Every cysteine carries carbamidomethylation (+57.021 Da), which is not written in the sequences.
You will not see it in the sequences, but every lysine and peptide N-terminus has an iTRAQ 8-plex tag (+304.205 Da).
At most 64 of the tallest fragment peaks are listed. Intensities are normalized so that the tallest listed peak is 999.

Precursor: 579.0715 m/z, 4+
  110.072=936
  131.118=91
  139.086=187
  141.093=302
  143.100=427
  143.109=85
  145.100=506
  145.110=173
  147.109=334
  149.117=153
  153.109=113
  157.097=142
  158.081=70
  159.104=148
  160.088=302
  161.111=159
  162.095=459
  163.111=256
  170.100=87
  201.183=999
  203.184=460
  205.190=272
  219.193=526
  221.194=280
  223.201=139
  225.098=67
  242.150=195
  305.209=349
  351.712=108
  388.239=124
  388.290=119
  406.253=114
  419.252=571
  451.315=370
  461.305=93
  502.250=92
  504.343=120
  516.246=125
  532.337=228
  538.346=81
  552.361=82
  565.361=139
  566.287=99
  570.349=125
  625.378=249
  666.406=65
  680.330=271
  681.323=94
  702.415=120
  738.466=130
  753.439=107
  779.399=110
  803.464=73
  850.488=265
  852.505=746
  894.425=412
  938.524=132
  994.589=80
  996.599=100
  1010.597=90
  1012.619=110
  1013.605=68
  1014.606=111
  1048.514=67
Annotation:
- 451.32: y1 +K
- 552.36: y2 +T
- 666.41: y3 +N
- 753.44: y4 +S
- 850.49: y5 +P
- 406.25: b1 +T
- 566.29: b2 +C
- 680.33: b3 +N
- 779.40: b4 +V
- 894.43: b5 +D
- 516.25: b6^2 +H
- 110.07: Imm-H
- 305.21: cleaved tag
Best candidate: TCNVDHKPSNTK
Confidence in the match: very high, 99%
Elemental formula: C77[13C]21H165N28[15N]3O30S | Theoretical neutral mass: 2312.2675 Da | Precursor mass error: -4.6 ppm | Intensity explained: 23% | Cleavages seen: 11 of 11 | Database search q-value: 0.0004 | Peptide ends: one end was not made by the enzyme | Order not shown by the fragments: none

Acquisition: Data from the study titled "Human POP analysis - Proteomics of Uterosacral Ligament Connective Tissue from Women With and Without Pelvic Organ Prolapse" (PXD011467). The sample analysed here came from Homo sapiens. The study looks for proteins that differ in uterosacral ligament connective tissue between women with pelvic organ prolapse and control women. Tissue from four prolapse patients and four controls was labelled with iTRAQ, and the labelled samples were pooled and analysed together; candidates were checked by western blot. Experimental condition: material: uterosacral ligament connective tissue. Digestion: trypsin. The peptides were measured on Q Exactive.